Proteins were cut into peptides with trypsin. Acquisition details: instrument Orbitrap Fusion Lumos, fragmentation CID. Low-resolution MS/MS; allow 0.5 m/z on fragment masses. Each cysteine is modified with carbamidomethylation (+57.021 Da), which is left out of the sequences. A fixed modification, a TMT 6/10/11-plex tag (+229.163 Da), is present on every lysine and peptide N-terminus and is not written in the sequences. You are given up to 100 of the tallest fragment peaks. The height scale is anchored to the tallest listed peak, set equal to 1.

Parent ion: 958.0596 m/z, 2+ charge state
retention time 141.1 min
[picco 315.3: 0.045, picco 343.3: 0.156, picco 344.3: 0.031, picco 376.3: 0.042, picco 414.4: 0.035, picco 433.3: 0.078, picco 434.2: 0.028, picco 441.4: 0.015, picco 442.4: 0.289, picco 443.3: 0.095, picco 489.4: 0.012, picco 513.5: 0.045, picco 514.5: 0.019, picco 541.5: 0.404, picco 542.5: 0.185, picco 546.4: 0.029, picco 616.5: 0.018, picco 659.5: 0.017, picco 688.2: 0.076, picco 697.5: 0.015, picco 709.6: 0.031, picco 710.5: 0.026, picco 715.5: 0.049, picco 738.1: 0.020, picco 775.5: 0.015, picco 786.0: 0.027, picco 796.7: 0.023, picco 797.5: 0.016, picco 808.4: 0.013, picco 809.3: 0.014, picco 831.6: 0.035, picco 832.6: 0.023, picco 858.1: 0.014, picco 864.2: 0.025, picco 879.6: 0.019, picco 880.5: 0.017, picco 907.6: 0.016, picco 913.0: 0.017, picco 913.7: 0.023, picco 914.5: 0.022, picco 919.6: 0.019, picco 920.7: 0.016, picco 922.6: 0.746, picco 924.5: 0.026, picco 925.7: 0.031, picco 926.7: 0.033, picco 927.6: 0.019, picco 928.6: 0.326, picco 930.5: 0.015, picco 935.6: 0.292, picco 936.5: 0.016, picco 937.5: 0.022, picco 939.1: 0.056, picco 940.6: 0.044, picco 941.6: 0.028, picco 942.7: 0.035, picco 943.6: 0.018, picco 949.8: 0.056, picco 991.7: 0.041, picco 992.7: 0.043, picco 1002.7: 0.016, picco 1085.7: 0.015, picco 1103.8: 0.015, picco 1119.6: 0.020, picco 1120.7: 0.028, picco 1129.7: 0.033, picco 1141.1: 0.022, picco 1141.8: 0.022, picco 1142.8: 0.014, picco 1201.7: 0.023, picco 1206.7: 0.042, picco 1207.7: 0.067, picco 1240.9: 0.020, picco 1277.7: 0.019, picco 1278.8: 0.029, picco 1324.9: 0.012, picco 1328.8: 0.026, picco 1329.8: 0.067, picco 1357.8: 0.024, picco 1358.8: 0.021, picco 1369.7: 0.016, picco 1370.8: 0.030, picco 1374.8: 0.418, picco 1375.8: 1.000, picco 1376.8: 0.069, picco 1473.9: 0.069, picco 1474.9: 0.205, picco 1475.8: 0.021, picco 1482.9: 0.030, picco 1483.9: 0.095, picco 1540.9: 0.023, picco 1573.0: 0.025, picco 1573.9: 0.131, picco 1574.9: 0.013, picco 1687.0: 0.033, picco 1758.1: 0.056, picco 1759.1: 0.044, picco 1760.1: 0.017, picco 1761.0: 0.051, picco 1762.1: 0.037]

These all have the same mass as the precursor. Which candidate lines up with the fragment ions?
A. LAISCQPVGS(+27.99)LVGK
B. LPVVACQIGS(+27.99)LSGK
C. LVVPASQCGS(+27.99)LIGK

C, that is, LVVPASQCGS(+27.99)LIGK. How many b and y ions does each candidate match? 7 for A, 11 for B and 22 for C.

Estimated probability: 0.90
Peak identities:
376.3	y1
433.3	y2
546.4	y3
831.6	y6
991.7	y7
1206.7	y9
1374.8	y11
1473.9	y12
1573.0	y13
343.3	b1
442.4	b2
541.5	b3
709.6	b5
796.7	b6
924.5	b7
1141.8	b9
1482.9	b12
1357.8	y11-17
315.3	a1
414.4	a2
513.5	a3
434.2	y2 13C
443.3	b2 13C
542.5	b3 13C
832.6	y6 13C
1142.8	b9 13C
1358.8	y11-17 13C